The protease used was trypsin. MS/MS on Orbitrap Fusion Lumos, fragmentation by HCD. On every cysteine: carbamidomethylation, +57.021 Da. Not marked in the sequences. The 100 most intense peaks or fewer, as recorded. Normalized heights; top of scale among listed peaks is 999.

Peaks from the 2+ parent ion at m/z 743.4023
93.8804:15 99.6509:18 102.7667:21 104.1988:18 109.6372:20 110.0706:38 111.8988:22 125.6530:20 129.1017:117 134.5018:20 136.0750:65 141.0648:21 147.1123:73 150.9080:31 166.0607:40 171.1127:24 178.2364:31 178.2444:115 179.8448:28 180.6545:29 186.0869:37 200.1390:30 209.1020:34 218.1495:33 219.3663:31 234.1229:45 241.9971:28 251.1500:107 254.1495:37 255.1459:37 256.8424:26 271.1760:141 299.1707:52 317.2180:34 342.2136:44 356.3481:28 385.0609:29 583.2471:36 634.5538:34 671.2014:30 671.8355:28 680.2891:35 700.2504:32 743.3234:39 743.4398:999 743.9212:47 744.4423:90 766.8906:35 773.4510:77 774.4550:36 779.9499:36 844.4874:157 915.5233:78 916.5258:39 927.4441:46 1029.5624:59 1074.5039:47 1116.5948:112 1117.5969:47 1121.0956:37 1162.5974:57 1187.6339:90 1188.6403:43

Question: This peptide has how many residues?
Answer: 17 residues long.

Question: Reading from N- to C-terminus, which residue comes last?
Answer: K, lysine.

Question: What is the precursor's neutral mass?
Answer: 1484.790 Da, calculated as (m/z − 1.00728) × 2.

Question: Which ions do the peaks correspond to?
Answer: y1 147.1123, y2 218.1495, y3 317.2180, y8 773.4510, y9 844.4874, y10 915.5233, y11 1029.5624, y12 1116.5948, y13 1187.6339, b3 186.0869, b4 299.1707, y1-H2O 129.1017, y2-H2O 200.1390, a4 271.1760, y8 isotope 774.4550, y10 isotope 916.5258, y12 isotope 1117.5969, y13 isotope 1188.6403

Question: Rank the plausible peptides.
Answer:
1. AGGIASNAAANASIVAK - 0.99

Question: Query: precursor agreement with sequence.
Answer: m/z (calc) = 743.4046; error = -3.1 ppm.

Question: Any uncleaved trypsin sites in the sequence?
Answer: Count: 0.

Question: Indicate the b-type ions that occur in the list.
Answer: b3 and b4.

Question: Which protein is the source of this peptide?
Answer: DNA-directed RNA polymerase subunit beta' (rpoC, A0A2G9IHY2), residues 948 to 964.